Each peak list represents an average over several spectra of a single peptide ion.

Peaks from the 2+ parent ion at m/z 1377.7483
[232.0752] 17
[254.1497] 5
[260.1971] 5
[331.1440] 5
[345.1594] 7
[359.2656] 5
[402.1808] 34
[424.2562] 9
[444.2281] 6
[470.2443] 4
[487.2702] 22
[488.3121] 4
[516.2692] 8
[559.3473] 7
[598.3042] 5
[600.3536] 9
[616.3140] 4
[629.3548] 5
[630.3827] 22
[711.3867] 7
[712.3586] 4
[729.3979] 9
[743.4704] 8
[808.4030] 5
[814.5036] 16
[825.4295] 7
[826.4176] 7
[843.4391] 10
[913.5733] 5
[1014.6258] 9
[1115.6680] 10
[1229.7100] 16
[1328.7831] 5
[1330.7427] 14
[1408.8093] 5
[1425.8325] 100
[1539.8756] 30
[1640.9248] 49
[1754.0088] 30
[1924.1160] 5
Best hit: TC[Carbamidomethyl]PKAC[Carbamidomethyl]IGIITNPVNTTVAIAAEVLK (confidence 0.99)
Molecular formula: C120H208N32O37S2
Share of listed intensity explained: 75%
Bonds covered: 17 of 25
Stretches of unproven order: T1-I7, G8-I9, L25-K26
Peaks accounted for:
[232.0752] 17 internal AC[Carbamidomethyl]
[254.1497] 5 unknown
[260.1971] 5 y2
[331.1440] 5 a3
[345.1594] 7 internal AC[Carbamidomethyl]I
[359.2656] 5 y3
[402.1808] 34 internal AC[Carbamidomethyl]IG
[424.2562] 9 unknown
[444.2281] 6 internal C[Carbamidomethyl]IGI
[470.2443] 4 unknown
[487.2702] 22 unknown
[488.3121] 4 y4
[516.2692] 8 unknown
[559.3473] 7 y5
[598.3042] 5 unknown
[600.3536] 9 unknown
[616.3140] 4 unknown
[629.3548] 5 unknown
[630.3827] 22 y6
[711.3867] 7 unknown
[712.3586] 4 unknown
[729.3979] 9 unknown
[743.4704] 8 y7
[808.4030] 5 unknown
[814.5036] 16 y8
[825.4295] 7 unknown
[826.4176] 7 unknown
[843.4391] 10 unknown
[913.5733] 5 y9
[1014.6258] 9 y10
[1115.6680] 10 y11
[1229.7100] 16 y12
[1328.7831] 5 y13
[1330.7427] 14 unknown
[1408.8093] 5 y14-NH3
[1425.8325] 100 y14
[1539.8756] 30 y15
[1640.9248] 49 y16
[1754.0088] 30 y17
[1924.1160] 5 y19

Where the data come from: Source organism: Escherichia coli. Fragmented by HCD.